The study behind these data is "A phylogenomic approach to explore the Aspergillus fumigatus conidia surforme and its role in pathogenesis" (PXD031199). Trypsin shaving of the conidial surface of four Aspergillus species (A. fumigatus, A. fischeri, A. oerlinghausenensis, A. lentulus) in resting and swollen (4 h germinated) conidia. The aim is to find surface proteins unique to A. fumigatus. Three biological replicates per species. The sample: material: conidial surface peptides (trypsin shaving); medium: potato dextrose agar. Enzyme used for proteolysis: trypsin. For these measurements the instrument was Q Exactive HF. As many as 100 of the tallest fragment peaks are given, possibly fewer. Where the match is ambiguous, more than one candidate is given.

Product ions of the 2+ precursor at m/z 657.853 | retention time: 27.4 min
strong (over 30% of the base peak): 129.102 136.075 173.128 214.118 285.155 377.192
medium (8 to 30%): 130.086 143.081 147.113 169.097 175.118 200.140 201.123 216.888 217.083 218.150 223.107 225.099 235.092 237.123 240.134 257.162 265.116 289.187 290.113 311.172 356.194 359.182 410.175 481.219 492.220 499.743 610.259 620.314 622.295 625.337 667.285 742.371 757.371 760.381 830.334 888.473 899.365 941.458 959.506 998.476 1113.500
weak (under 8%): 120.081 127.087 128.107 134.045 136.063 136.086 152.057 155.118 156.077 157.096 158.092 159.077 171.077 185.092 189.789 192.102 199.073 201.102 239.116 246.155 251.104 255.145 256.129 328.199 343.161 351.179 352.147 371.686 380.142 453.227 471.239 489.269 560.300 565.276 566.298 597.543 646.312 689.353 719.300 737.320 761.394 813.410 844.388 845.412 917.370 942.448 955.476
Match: AAAAAAKAEAEAAAK, almost certain
Modifications: none
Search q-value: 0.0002
Order not shown by the fragments: none
Assignments:
mz,ion
129.102,y1-H2O
214.118,b3
285.155,b4
143.081,b2
760.381,y8
218.150,y2
147.113,y1
130.086,y1-NH3
356.194,b5
888.473,y9
257.162,a4
201.123,y2-NH3
289.187,y3
742.371,y8-H2O
200.140,y2-H2O
959.506,y10
343.161,internal AEAA
955.476,b11
328.199,a5
560.300,y6
689.353,y7
489.269,y5
371.686,y8-H2O^2